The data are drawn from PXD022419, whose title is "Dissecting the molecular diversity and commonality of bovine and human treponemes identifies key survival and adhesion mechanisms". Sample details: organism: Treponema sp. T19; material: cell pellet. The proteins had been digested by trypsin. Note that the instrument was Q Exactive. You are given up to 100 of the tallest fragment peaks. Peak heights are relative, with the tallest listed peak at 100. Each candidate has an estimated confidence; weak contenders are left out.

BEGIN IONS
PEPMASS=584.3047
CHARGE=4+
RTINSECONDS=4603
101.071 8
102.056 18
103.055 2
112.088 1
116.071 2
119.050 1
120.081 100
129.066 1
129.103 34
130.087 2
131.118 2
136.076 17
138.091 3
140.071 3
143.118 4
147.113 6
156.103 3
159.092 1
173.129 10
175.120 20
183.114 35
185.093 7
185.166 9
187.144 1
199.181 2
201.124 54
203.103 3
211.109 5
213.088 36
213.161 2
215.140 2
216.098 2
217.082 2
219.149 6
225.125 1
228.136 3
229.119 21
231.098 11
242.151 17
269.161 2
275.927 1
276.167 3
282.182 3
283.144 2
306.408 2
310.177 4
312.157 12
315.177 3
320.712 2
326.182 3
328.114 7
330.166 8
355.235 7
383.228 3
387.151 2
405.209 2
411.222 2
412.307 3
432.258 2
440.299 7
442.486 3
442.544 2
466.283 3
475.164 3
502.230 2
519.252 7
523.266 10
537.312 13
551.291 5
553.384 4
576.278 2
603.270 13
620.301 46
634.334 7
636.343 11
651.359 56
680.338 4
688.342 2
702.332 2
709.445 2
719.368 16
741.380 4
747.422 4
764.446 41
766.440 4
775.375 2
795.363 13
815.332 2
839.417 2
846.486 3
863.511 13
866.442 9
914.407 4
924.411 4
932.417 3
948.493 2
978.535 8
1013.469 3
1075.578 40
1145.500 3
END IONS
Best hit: EVVETVKTEEDPDVLNAYRK
Probability correct: 0.99
Molecular formula: C101H164N26O37
Theoretical neutral mass: 2333.1751 Da
Precursor error: +6.3 ppm
Protein: DEAD box helicase DbpA/CsdA RNA-binding domain-containing protein (HMPREF9195_01777, A0AA87NLF7)
Location: 19-38
Observed mass: 2333.190 Da
Order not fixed by the main ion series: E1-V2, V3-V6, T8-D11, Y18-R19
Peak identities: 651.359 is y5, 201.124 is a2, 764.446 is y6, 1075.578 is y9, 129.103 is y1-H2O, 229.119 is b2, 102.056 is a1, 136.076 is imm(Y), 537.312 is y4, 863.511 is y7, 312.157 is internal PDV, 330.166 is internal VET, 978.535 is y8, 634.334 is y5-NH3, 328.114 is internal DPD, 147.113 is y1, 211.109 is b2-H2O, 747.422 is y6-NH3, 310.177 is b3-H2O, 326.182 is y5²⁺, 846.486 is y7-NH3, 475.164 is internal TEED, 466.283 is y3, 839.417 is y14²⁺, 269.161 is y4²⁺, 130.087 is y1-NH3, 432.258 is y7²⁺, 775.375 is y13²⁺, 112.088 is imm(R-NH3), 225.125 is y3-NH3²⁺
Another precursor seems to contribute: IQIVGDDFFVTNTER (3+, m/z 585.30): 175.120 is y1, 242.151 is b2, 355.235 is b3, 405.209 is y3, 519.252 is y4, 620.301 is y5, 719.368 is y6, 741.380 is b7, 866.442 is y7